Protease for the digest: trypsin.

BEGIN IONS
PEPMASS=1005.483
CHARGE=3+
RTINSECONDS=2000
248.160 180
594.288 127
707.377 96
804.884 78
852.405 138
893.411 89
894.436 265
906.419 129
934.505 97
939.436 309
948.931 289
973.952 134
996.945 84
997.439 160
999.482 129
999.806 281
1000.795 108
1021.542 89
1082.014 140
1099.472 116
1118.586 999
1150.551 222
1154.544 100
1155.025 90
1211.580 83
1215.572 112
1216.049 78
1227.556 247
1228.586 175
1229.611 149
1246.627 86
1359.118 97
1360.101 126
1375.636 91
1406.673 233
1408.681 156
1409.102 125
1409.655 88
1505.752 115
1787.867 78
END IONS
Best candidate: VVVC[+57.0215]QEHSC[+57.0215]KPGQVC[+57.0215]QPSGGILSC[+57.0215]VTK - 0.99
Mods: carbamidomethylation on C4, carbamidomethylation on C9, carbamidomethylation on C15 and carbamidomethylation on C24 | Matched intensity: 78% | Order taken from the database: C4-E6, P11-Q13, G19-I21, S23-V25, T26-K27
Peak assignments: 248.16 [y2], 594.29 [y5], 707.38 [y6], 804.88 [b14 2+], 852.41 [b7], 894.44 [y17 2+], 906.42 [y24 3+], 934.51 [y9], 939.44 [b8], 948.93 [b16 2+], 997.44 [b17 2+], 999.48 [parent-H2O 3+], 999.81 [parent-NH3 3+], 1021.54 [y10], 1082.01 [y20 2+], 1099.47 [b9], 1118.59 [y11], 1150.55 [y21 2+], 1154.54 [b21 2+], 1227.56 [b10], 1229.61 [y12-NH3], 1246.63 [y12], 1359.12 [y24 2+], 1375.64 [b25-NH3 2+], 1406.67 [y13], 1505.75 [y14], 1787.87 [y17]